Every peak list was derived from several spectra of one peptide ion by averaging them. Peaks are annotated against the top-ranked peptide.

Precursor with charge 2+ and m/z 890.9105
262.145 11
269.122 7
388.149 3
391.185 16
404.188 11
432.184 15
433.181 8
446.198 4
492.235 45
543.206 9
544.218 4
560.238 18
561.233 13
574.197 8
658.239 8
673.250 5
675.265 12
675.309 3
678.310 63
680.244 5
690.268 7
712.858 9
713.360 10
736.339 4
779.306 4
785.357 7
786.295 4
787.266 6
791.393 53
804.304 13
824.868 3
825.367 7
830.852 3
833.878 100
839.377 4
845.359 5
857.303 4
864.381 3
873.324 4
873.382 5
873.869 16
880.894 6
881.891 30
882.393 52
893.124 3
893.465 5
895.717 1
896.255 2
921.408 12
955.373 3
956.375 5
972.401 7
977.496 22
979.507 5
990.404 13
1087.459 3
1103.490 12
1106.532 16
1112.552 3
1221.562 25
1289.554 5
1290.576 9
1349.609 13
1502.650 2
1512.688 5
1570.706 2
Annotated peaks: y2 +SR 262.15 | y3 +E 391.19 | y4 +T 492.24 | y5 +W 678.31 | y6 +L 791.39 | y8 +SV 977.50 | y9 +E 1106.53 | y10 +D 1221.56 | y11 +Q 1349.61 | y11++ 675.31 | y12 +Y 1512.69 | y13++ +G 785.36 | y14++ +P 833.88 | b3 +NPG 269.12 | b4 +Y 432.18 | b5 +Q 560.24 | b6 +D 675.27 | b7 +E 804.30 | b9 +SV 990.40 | b10 +L 1103.49 | b11 +W 1289.55 | y14-H2O++ 824.87 | y14-NH3++ 825.37 | b5-NH3 543.21 | b6-NH3 658.24 | b7-H2O 786.30 | b7-NH3 787.27 | b8-H2O 873.32 | b9-H2O 972.40 | b13-NH3 1502.65 | a4 404.19 | parent-H2O++ 881.89 | parent-NH3++ 882.39 | internal PGYQ 446.20 | internal PGYQDE 690.27 | b4 isotope 433.18 | b5-NH3 isotope 544.22 | b5 isotope 561.23
Assignment: NPGYQDESVLWTESR
Confidence: 99%
Share of listed intensity explained: 82%
Bond coverage: 12 of 14
Order not fixed by the main ion series: S8-V9, S14-R15

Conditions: The sample was prepared from Zea mays. Peptide fragmentation: CID.